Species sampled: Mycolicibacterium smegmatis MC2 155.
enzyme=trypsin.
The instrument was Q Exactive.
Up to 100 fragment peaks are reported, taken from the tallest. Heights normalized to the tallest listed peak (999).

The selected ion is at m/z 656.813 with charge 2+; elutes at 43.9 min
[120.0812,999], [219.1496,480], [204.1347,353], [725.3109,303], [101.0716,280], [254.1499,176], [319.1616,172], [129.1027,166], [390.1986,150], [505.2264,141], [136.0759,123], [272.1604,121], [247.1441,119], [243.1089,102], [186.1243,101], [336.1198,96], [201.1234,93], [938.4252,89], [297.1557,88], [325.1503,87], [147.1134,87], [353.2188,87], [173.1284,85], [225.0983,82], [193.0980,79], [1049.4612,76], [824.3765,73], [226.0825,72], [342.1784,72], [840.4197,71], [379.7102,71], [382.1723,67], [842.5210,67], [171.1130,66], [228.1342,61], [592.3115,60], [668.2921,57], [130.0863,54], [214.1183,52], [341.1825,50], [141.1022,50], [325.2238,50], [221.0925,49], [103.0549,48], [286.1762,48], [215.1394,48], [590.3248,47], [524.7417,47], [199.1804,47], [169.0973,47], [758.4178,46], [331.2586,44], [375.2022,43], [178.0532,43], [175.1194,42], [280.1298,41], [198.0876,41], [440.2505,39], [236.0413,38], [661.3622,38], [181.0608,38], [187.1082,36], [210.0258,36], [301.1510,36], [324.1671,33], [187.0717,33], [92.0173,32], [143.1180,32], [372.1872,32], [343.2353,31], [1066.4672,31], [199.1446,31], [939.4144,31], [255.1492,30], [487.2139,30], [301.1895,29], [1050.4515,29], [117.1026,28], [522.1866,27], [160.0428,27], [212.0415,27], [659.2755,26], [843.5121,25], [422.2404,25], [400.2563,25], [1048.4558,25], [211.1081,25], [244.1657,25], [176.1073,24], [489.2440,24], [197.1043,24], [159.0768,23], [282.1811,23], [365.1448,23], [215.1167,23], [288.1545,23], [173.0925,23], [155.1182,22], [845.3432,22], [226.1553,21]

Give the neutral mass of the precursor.
1311.611 Da, which is the difference m/z − 1.00728 multiplied by 2.

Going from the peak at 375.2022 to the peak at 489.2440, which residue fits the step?
Here the gap is 114.0418, a match for asparagine (N) with its residue mass of 114.0429.

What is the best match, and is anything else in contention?
FVQNVGYDADGK
Estimated probability: 99%

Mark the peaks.
y1 +K 147.1134, y2 +G 204.1347, y3 +D 319.1616, y4 +A 390.1986, y5 +D 505.2264, y6 +Y 668.2921, y7 +G 725.3109, y8 +V 824.3765, y9 +N 938.4252, y10 +Q 1066.4672, b2 +FV 247.1441, b3 +Q 375.2022, b4 +N 489.2440, y1-18 129.1027, y1-17 130.0863, y2-18 186.1243, y2-17 187.1082, y3-18 301.1510, y4-18 372.1872, y5-18 487.2139, y10-18 1048.4558, y10-17 1049.4612, y10-18^2 524.7417, a2 219.1496, internal DA-28 159.0768, internal DA 187.0717, internal GY-28 193.0980, internal NV 214.1183, internal GY 221.0925, internal VQ 228.1342, internal QN 243.1089, internal GYD 336.1198, internal VQN 342.1784, imm. Q 101.0716, imm. F 120.0812, imm. Y 136.0759

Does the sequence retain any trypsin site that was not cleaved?
None.

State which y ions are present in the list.
y1, y2, y3, y4, y5, y6, y7, y8, y9 and y10.

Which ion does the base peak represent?
Ion imm. F is the peak at m/z 120.0812: the immonium ion of phenylalanine.

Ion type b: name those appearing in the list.
b2, b3 and b4.